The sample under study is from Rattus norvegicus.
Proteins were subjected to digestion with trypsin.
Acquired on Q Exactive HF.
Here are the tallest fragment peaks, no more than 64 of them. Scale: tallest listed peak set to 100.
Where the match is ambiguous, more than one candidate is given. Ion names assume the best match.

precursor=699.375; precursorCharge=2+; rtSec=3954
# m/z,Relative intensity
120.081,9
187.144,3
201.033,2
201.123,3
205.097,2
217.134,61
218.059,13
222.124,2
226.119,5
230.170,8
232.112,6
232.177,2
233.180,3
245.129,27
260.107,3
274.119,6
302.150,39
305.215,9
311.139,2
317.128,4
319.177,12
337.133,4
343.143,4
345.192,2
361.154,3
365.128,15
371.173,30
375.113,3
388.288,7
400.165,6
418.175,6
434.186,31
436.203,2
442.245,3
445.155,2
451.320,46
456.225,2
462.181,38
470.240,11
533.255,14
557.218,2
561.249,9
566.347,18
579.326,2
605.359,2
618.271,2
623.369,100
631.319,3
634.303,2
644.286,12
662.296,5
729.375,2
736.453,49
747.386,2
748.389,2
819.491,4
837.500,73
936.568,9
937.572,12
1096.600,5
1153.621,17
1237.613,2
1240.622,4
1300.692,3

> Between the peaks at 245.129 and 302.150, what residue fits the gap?
Subtraction gives 57.021, which matches the residue mass of glycine (G) (57.021).

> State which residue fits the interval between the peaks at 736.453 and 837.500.
The distance between the peaks is 101.047, which fits the residue mass of threonine (T), 101.048.

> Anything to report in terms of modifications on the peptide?
Yes. What should be reported: carbamidomethylation on C4 and a TMTpro tag on K10.

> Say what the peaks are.
mz,ion
451.32,y1 +K(tmtpro)
566.35,y2 +D
623.37,y3 +G
736.45,y4 +L
837.50,y5 +T
936.57,y6 +V
1096.60,y7 +C(cam)
1153.62,y8 +G
1300.69,y9 +F
245.13,b2 +PF
302.15,b3 +G
462.18,b4 +C(cam)
561.25,b5 +V
662.30,b6 +T
605.36,y3-H2O
819.49,y5-H2O
644.29,b6-H2O
217.13,a2
434.19,a4
533.26,a5
634.30,a6
201.12,int VT
205.10,int FG
218.06,int GC(cam)
232.11,int C(cam)V-CO
260.11,int C(cam)V
317.13,int GC(cam)V
343.14,int C(cam)VT-H2O
361.15,int C(cam)VT
365.13,int FGC(cam)
418.18,int GC(cam)VT
120.08,immonium F
305.22,cleaved tag

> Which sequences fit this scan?
* PFGC(cam)VTLGDK(tmtpro) [very high]

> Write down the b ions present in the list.
b2, b3, b4, b5 and b6.

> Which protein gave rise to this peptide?
CaM kinase-like vesicle-associated protein (Camkv, Q63092), residues 2 to 11 (other genes whose proteins hold it: 1).

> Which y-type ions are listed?
y1, y2, y3, y4, y5, y6, y7, y8 and y9.

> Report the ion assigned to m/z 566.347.
m/z 566.347 is assigned as y2, that is, the last 2 residues (DK), charge 1+.